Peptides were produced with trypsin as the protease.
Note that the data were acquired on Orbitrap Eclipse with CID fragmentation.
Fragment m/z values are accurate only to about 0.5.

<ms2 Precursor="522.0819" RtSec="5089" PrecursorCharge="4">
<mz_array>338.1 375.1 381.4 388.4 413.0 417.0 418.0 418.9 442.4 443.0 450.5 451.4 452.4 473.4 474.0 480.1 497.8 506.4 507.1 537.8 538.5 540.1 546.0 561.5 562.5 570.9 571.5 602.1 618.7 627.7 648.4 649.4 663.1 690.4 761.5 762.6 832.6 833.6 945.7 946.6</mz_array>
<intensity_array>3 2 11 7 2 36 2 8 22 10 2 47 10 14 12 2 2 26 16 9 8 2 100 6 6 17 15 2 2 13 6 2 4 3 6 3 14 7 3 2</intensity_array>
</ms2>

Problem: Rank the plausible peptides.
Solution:
1. [TMTpro]-TLEIALEQK[TMTpro]K[TMTpro] (prob. 99%)

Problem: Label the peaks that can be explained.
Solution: 451.4 (y1 +K[TMTpro]), 506.4 (y3(2+) +QK[TMTpro]), 570.9 (y4(2+) +E), 627.7 (y5(2+) +L), 663.1 (y6(2+) +A), 648.4 (b3 +[TMTpro]-TLE), 761.5 (b4 +I), 832.6 (b5 +A), 417.0 (b5(2+)), 945.7 (b6 +L), 473.4 (b6(2+)), 537.8 (b7(2+) +E), 602.1 (b8(2+) +Q), 442.4 (y2(2+) or y6(3+)), 452.4 (y1+i), 649.4 (b3+i), 762.6 (b4+i), 833.6 (b5+i), 946.6 (b6+i)

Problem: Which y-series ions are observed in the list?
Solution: y1, y3, y4, y5 and y6.